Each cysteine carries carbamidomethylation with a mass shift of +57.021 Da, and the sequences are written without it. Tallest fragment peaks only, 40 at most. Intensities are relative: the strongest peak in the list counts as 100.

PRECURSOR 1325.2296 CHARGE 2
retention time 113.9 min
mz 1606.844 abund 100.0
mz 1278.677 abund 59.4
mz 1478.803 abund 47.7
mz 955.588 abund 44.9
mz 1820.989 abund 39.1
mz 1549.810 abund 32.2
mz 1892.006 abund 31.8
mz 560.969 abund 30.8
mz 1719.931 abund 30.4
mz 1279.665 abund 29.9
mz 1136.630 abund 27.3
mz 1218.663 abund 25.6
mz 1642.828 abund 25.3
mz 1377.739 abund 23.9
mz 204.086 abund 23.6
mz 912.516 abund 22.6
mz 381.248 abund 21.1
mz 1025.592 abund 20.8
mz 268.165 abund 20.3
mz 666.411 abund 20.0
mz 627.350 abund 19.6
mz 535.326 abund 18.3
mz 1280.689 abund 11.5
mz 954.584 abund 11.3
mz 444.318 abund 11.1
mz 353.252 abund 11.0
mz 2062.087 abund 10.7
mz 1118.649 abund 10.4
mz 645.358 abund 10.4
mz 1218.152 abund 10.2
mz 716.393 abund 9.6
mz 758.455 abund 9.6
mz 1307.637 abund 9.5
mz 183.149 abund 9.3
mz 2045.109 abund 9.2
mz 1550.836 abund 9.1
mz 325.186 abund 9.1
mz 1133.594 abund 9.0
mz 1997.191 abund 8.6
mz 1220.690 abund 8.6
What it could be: {"ITYPLGLATLGATVCYPVQ(deam)SVIIAK": "99%"}
PTMs: deamidation on Q19; Elemental formula: C123H201N27O35S; Calculated monoisotopic mass: 2648.4499 Da; Mass error: -2.0 ppm; Source protein: MICOS complex subunit MIC27 (APOOL, Q6UXV4); Residues: 138-162; Species: Homo sapiens; Order taken from the database: I1-T2, P4-L5, P17-V21, I22-K25
Explained peaks: 444.32 is y4; 955.59 is y9; 1118.65 is y10; 1278.68 is y11; 1377.74 is y12; 1478.80 is y13; 1549.81 is y14; 1606.84 is y15; 1719.93 is y16; 1820.99 is y17; 1892.01 is y18; 2062.09 is y20; 1136.63 is y22^2; 1218.15 is y23^2; 645.36 is b6; 758.46 is b7; 2045.11 is y20-17; 627.35 is b6-18; 912.52 is b9-18; 1025.59 is b10-18; 268.17 is int PLG; 381.25 is int PLGL; 1218.66 is y23^2 isotope

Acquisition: The sample derives from Homo sapiens. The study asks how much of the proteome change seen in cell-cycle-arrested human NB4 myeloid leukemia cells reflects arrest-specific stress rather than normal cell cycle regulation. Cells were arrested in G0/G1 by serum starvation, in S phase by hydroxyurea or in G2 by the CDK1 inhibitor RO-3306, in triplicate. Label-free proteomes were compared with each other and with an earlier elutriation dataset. Experimental condition: strain: NB4; material: cells; medium: RPMI-1640; method: label-free nanoLC-MS/MS, Q Exactive, Top10 HCD. Proteins were cut into peptides with trypsin. Fragmentation | HCD.